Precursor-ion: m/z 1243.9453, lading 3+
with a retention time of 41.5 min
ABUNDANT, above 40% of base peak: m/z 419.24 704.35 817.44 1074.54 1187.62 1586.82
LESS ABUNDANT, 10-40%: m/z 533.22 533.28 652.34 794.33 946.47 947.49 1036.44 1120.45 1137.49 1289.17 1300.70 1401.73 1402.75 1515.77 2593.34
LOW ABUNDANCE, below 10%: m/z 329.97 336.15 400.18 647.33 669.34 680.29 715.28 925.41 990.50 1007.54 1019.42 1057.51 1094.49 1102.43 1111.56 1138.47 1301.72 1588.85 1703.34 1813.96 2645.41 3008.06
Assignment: (cam)-TSTADFNNQTPQINQAQNLANTLIQELGNNPFR (35%) or TSTAD(cam)FNNQTPQINQAQNLANTLIQELGNNPFR (10%)
The fragments leave the site open.
Annotated peaks, assuming the first: b4-H2O = 400.18 | y3 = 419.24 | b5 = 533.22 | y4 = 533.28 | y5 = 647.33 | int. PQINQA = 652.34 | b6 = 680.29 | y6 = 704.35 | b7 = 794.33 | y7 = 817.44 | y8 = 946.47 | b9-NH3 = 1019.42 | b9 = 1036.44 | y9-NH3 = 1057.51 | y9 = 1074.54 | b10-NH3 = 1120.45 | b10 = 1137.49 | y10 = 1187.62 | y11 = 1300.70 | y12 = 1401.73 | y25-H2O++ = 1402.75 | y13 = 1515.77 | y14 = 1586.82 | y16 = 1813.96 | y23 = 2593.34

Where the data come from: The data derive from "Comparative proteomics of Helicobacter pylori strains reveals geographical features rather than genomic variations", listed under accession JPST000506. Sample details: organism: Helicobacter pylori. Protease used: trypsin.